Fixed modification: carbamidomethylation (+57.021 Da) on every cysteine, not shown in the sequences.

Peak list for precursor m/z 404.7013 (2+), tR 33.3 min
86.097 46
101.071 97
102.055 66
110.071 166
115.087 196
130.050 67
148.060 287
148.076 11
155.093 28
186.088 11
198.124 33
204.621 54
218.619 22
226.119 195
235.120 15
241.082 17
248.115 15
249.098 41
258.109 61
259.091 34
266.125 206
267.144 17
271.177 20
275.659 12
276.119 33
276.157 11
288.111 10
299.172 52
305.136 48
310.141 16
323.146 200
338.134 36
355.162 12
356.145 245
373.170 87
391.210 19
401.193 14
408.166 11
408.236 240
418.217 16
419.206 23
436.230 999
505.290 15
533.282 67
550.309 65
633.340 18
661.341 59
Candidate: HQGLPQE
Estimated probability: 0.98
PTMs: none
Molecular formula: C34H53N11O12
Calculated monoisotopic mass: 807.3875 Da
Precursor error: +0.7 ppm
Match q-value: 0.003
Protein match: Alpha-S1-casein (CSN1S1, P02662)
Taxon: Bos taurus
Precursor neutral mass: 807.388 Da
Specificity: one end was not made by the enzyme
Explained peaks:
imm(L/I) 86.097
imm(Q) 101.071
imm(E) 102.055
imm(H) 110.071
y1-H2O 130.050
y1 148.060
internal-QG 186.088
internal-PQ-CO 198.124
b4²⁺ 218.619
internal-PQ 226.119
b2-H2O 248.115
b2-NH3 249.098
y2-H2O 258.109
y2-NH3 259.091
b2 266.125
b5²⁺ 267.144
y2 276.119
internal-QGL 299.172
b3-H2O 305.136
b3 323.146
y3-H2O 355.162
y3-NH3 356.145
y3 373.170
a4 408.236
b4-H2O 418.217
b4-NH3 419.206
b4 436.230
a5 505.290
b5 533.282
b6 661.341

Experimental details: The analysed material came from Homo sapiens. The study builds an inventory of genes needed for oxidative phosphorylation and focuses on FAM136A, a gene linked to familial Ménière's disease, which supports inter-membrane space protein homeostasis. This dataset is an immunoprecipitation-mass spectrometry experiment in K562 cells that compares FAM136A pull-downs with GFP control pull-downs to find FAM136A interactors. The enzyme used for digestion was trypsin. The spectra come from Orbitrap Exploris 480, and fragmentation was by HCD.